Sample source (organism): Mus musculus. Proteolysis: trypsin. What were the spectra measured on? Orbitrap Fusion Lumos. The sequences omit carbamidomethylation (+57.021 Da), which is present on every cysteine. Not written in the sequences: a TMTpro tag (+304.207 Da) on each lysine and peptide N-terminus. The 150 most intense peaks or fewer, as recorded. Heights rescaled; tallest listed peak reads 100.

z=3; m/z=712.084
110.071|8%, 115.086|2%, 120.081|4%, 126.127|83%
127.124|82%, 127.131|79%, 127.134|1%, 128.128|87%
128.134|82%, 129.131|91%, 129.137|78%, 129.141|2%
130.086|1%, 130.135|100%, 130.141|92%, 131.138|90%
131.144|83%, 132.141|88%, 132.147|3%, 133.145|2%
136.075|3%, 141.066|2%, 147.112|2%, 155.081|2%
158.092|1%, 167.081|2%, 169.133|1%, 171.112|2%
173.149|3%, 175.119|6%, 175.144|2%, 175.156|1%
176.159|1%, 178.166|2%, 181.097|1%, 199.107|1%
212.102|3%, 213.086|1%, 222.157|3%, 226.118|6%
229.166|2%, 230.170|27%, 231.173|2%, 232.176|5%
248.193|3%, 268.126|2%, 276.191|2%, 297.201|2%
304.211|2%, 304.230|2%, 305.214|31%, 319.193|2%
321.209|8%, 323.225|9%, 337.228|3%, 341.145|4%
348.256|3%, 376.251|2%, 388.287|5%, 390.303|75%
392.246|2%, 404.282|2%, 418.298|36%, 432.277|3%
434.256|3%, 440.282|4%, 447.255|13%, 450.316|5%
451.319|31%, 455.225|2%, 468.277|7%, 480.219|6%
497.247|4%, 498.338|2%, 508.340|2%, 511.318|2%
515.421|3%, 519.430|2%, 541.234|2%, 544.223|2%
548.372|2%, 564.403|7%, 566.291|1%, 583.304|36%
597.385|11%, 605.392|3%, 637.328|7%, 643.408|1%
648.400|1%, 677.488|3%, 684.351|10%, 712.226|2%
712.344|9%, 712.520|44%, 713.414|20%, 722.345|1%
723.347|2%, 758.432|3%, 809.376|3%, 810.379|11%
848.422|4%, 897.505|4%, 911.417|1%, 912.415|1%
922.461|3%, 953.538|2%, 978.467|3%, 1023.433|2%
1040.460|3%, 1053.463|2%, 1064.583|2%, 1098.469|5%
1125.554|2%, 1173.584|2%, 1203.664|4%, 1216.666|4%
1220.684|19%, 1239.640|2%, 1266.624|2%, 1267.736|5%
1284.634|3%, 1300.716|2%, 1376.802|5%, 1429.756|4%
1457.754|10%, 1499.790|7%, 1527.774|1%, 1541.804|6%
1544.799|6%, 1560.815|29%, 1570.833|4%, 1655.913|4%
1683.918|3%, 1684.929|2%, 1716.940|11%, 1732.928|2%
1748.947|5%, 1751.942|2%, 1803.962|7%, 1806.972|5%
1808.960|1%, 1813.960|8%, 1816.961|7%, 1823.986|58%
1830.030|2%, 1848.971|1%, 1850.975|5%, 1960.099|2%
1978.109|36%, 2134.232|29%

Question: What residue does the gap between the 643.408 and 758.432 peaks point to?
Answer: The separation is 115.024, consistent with aspartate (D) at residue mass 115.027.

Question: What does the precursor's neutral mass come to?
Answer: The neutral mass is 2133.230 Da, from (m/z − 1.00728) × 3.

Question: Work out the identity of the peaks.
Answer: y1 at 451.319 | y2 at 564.403 | y3 at 677.488 | y9 at 1376.802 | y12 at 1716.940 | b1 at 418.298 | b3 at 643.408 | b4 at 758.432 | b10 at 1457.754 | b11 at 1570.833 | b12 at 1683.918 | y8-NH3 at 1203.664 | b5-NH3 at 897.505 | a1 at 390.303 | a10 at 1429.756 | a12 at 1655.913 | parent at 2134.232 | int PQD at 341.145 | int PQDR at 497.247 | int PTSEE at 544.223 | intact tag at 305.214 | tag reporter at 126.127 | tag reporter at 127.124 | tag reporter at 127.131 | tag reporter at 127.134 | tag reporter at 128.128 | tag reporter at 128.134 | tag reporter at 129.131 | tag reporter at 129.137 | tag reporter at 129.141 | tag reporter at 130.135 | tag reporter at 130.141 | tag reporter at 131.138 | tag reporter at 131.144 | tag reporter at 132.141 | tag reporter at 132.147 | tag reporter at 133.145 | b12 iso1 at 1684.929

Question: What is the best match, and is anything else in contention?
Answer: IPQDRPTSEELLK, 99%

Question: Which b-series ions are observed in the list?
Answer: b1, b3, b4, b10, b11 and b12.

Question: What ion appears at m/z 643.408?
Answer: mz=643.408; ion=b3; description=the first 3 residues (IPQ), charge 1+

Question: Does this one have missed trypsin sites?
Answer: No missed cleavages.

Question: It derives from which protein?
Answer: Serine/threonine-protein kinase TAO1 (Taok1, Q5F2E8), residues 265 to 277.